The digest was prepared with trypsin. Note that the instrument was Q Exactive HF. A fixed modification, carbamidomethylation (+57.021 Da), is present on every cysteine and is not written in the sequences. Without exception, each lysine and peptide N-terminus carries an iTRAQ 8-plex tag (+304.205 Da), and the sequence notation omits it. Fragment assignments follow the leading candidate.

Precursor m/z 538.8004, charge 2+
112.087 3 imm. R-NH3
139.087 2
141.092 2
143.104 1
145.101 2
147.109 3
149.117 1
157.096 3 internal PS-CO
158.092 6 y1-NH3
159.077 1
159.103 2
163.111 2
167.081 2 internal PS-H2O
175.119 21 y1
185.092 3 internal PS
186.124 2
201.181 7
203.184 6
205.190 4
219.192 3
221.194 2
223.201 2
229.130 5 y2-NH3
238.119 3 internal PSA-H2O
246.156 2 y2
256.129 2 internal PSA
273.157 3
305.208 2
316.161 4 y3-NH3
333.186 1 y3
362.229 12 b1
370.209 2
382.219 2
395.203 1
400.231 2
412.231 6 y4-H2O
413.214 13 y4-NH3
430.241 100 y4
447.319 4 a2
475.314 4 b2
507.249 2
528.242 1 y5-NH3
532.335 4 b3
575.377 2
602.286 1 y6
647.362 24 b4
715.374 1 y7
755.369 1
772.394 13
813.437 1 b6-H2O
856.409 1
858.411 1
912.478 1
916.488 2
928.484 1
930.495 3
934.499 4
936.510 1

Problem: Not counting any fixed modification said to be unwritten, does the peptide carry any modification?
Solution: No modification to report.

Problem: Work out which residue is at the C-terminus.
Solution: R, arginine.

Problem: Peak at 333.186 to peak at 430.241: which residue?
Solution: The spacing comes out at 97.055. That corresponds to proline (P), residue mass 97.053.

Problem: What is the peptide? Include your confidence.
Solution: GLGDPSAR
Posterior probability: 99%

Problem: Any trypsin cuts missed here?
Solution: The peptide contains none.

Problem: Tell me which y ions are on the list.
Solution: y1, y2, y3, y4, y6 and y7.

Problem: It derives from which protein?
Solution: Sorbin and SH3 domain containing 2 (SORBS2, A0A452F3E0), residues 415 to 422 (other genes whose proteins hold it: 2).

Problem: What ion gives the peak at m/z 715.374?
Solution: Identity of m/z 715.374: y7 - the last 7 residues (LGDPSAR), charge 1+.